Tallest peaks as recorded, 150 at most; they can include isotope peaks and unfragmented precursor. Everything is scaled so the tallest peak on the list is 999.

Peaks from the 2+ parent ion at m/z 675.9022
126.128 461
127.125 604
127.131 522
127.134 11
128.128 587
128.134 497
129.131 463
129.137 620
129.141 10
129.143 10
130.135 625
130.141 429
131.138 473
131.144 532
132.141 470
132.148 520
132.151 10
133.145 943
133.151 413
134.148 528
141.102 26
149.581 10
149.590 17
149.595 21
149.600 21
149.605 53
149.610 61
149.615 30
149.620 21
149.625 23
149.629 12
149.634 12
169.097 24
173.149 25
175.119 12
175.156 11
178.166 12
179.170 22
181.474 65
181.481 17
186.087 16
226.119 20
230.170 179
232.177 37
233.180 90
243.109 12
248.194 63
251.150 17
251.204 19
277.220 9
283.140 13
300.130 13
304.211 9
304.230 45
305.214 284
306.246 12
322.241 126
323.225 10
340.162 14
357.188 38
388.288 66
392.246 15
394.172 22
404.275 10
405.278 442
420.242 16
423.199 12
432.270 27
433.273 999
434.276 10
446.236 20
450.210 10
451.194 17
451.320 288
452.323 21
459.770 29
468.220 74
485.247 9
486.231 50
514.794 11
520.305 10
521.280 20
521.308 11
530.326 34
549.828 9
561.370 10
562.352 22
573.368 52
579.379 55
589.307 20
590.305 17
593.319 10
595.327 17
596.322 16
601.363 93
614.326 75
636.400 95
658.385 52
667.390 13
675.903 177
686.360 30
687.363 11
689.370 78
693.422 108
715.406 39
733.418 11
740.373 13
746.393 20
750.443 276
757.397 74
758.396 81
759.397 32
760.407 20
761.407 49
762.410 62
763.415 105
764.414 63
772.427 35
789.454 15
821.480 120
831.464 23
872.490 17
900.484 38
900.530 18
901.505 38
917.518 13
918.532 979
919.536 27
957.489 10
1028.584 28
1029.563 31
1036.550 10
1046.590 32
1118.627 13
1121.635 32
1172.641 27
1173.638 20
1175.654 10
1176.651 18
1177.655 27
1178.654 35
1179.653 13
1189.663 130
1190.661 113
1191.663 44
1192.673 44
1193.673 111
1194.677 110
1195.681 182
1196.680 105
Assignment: [TMTpro]-QPAGGGQK[TMTpro]
Confidence: 99%
Modified residues: a TMTpro tag on the N-terminus and a TMTpro tag on K8
Molecular formula: C46[13C]14H101N13[15N]4O17
Error: -1.0 ppm
Backbone bonds with an ion: 7 of 7
Protein match: EG331392 protein (Gm5124, B2RQA0)
Precursor neutral mass: 1349.790 Da
Peak identities: 126.128 -> tag reporter; 127.125 -> tag reporter; 127.131 -> tag reporter; 127.134 -> tag reporter; 128.128 -> tag reporter; 128.134 -> tag reporter; 129.131 -> tag reporter; 129.137 -> tag reporter; 129.141 -> tag reporter; 129.143 -> tag reporter; 130.135 -> tag reporter; 130.141 -> tag reporter; 131.138 -> tag reporter; 131.144 -> tag reporter; 132.141 -> tag reporter; 132.148 -> tag reporter; 132.151 -> tag reporter; 133.145 -> tag reporter; 133.151 -> tag reporter; 134.148 -> tag reporter; 141.102 -> int PA-CO; 169.097 -> int PA; 186.087 -> int GQ; 226.119 -> int PAG; 243.109 -> int GGQ; 283.140 -> int PAGG; 300.130 -> int GGGQ; 305.214 -> tag ion; 340.162 -> int PAGGG; 405.278 -> a1+; 433.273 -> b1+; 434.276 -> b1+ isotope; 451.320 -> y1+; 452.323 -> y1+ isotope; 459.770 -> y7++; 468.220 -> int PAGGGQ; 530.326 -> b2+; 561.370 -> y2-H2O+; 562.352 -> y2-NH3+; 573.368 -> a3+; 579.379 -> y2+; 601.363 -> b3+; 636.400 -> y3+; 658.385 -> b4+; 667.390 -> prec-NH3++; 675.903 -> prec++; 693.422 -> y4+; 715.406 -> b5+; 733.418 -> y5-NH3+; 750.443 -> y5+; 772.427 -> b6+; 821.480 -> y6+; 872.490 -> a7+; 900.484 -> b7+; 901.505 -> y7-NH3+; 918.532 -> y7+; 919.536 -> y7+ isotope

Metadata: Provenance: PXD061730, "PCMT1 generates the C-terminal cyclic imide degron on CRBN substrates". The study covers Homo sapiens and Mus musculus. Urea lysis, reduction and alkylation, methanol-chloroform precipitation, Lys-C/trypsin digestion, TMTpro 16-plex labelling, high-pH reverse-phase fractionation into 20 pooled fractions, LC-MS/MS on an Orbitrap Eclipse. The peptides result from digestion with trypsin. MS2 spectra: HCD, acquired on Orbitrap Eclipse.